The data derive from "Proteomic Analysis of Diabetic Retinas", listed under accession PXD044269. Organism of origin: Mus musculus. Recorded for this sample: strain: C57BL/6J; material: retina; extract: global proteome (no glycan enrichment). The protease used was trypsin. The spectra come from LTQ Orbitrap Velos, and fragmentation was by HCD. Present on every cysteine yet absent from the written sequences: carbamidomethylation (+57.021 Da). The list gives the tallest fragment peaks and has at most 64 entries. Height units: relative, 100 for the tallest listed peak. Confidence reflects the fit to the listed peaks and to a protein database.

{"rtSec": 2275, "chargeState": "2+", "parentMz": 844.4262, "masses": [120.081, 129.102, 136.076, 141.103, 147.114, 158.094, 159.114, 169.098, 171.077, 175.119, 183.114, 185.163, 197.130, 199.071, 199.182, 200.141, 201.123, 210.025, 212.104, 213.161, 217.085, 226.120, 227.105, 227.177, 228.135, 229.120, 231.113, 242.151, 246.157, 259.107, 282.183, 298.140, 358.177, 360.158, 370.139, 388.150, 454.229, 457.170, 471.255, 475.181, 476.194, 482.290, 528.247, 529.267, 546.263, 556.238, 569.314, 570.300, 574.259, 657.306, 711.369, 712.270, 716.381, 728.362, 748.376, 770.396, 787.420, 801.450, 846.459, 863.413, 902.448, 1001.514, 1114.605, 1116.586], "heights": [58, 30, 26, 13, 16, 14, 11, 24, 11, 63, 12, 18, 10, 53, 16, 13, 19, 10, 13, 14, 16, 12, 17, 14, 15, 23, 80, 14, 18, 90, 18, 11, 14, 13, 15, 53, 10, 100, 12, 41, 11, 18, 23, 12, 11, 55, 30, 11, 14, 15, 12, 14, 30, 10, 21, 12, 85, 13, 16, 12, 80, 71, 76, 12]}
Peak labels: immonium F at 120.081, y1-NH3 at 158.094, y1 at 175.119, int. VL at 213.161, a2 at 231.113, y2 at 246.157, b2 at 259.107, a3 at 360.158, b3-H2O at 370.139, b3 at 388.150, b4-H2O at 457.170, b4 at 475.181, y4 at 482.290, b5-H2O at 556.238, y5 at 569.314, b5 at 574.259, y6 at 716.381, b14-H2O^2+ at 748.376, y7-NH3 at 770.396, y7 at 787.420, y8 at 902.448, y9 at 1001.514, y10 at 1114.605
Interpretation: [-18.0106]-EFESVLVDAFSHVAR - leaning